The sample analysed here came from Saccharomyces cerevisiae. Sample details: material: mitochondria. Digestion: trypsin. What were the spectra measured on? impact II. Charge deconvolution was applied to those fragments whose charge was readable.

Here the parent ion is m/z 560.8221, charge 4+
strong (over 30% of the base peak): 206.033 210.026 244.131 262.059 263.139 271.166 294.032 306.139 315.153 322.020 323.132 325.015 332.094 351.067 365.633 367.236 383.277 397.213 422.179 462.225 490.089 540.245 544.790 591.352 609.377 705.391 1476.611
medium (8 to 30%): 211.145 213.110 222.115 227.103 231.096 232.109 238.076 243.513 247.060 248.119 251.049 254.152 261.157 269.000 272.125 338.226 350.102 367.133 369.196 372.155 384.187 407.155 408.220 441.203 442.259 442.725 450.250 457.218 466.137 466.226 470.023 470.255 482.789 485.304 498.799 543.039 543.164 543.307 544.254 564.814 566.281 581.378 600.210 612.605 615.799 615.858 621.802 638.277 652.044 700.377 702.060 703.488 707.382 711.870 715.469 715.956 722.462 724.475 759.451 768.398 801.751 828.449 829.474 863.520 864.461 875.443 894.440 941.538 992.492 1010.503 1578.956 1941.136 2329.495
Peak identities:
m/z 383.277: b3
m/z 485.304: y4
m/z 581.378: a5
m/z 591.352: b5-H2O
m/z 609.377: b5
m/z 722.462: b6
Match: RILPEIASTYGVLLNDPQLK
Estimated confidence: 0.60
Other candidates: other, probability 0.40
Observed mass: 2239.259 Da